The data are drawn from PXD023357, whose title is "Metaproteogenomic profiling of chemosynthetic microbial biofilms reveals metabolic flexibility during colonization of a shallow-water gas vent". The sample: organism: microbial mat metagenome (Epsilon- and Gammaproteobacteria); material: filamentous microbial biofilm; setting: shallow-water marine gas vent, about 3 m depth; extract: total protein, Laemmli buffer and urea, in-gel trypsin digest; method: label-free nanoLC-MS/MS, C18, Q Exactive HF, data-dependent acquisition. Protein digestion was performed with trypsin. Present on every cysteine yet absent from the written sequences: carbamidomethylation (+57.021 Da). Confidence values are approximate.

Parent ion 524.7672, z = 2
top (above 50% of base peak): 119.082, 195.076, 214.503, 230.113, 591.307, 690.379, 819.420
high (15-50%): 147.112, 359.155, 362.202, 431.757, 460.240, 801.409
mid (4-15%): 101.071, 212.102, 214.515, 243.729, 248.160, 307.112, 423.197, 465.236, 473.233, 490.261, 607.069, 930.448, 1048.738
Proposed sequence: TQEVTQNTK
Confidence in the match: 99%
Modifications: none | Chemical formula: C42H73N13O18 | Theoretical neutral mass: 1047.5197 Da | Precursor mass error: +0.2 ppm | Explained intensity: 59% | Order not fixed by the main ion series: T1-Q2
Ion assignments: 101.071 Imm-Q | 147.112 y1 | 212.102 b2-H2O | 230.113 b2 | 248.160 y2 | 359.155 b3 | 362.202 y3 | 465.236 y8-H2O 2+ | 473.233 y4-NH3 | 490.261 y4 | 591.307 y5 | 690.379 y6 | 801.409 y7-H2O | 819.420 y7 | 930.448 y8-NH3